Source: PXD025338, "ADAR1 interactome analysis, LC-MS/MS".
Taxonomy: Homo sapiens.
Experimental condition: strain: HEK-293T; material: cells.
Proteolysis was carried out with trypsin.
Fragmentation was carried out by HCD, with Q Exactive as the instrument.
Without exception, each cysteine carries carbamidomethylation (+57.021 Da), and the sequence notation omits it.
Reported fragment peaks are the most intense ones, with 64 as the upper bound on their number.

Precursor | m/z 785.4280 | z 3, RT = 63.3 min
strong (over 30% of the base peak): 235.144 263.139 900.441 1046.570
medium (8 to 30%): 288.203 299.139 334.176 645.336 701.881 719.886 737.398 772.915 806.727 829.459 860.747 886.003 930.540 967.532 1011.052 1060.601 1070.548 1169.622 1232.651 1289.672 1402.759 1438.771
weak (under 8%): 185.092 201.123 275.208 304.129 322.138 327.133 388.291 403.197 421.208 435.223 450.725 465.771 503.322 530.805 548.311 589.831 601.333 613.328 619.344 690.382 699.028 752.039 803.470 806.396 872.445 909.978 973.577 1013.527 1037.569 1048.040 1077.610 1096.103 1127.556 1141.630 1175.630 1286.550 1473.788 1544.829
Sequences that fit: {"YVASYLLAALGGN(+0.98)SSPSAKDIKK": "secure"}
Elemental formula: C106H172N26O34
Theoretical neutral mass: 2353.2529 Da
Precursor mass error: +3.9 ppm
Bond coverage: 17 of 22
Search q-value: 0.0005
Protein: Large ribosomal subunit protein P2 (RPLP2, P05387)
Position in protein: 3-25
Taxon: Homo sapiens
Measured neutral mass: 2353.262 Da
What each peak is: {"y2": 275.21, "y3": 388.29, "y4": 503.32, "y9": 973.58, "y10": 1060.60, "y10++": 530.81, "y11": 1175.63, "y12": 1232.65, "y13": 1289.67, "y13++": 645.34, "y14": 1402.76, "y14++": 701.88, "y15": 1473.79, "y15++": 737.40, "y16": 1544.83, "y16++": 772.92, "y17++": 829.46, "y18++": 886.00, "y19++": 967.53, "y20++": 1011.05, "y21++": 1046.57, "y22++": 1096.10, "b2": 263.14, "b3": 334.18, "b4": 421.21, "y21-H2O++": 1037.57, "b4-H2O": 403.20, "a2": 235.14, "SP internal": 185.09, "ASY-H2O internal": 304.13, "ASY internal": 322.14, "ASYL internal": 435.22}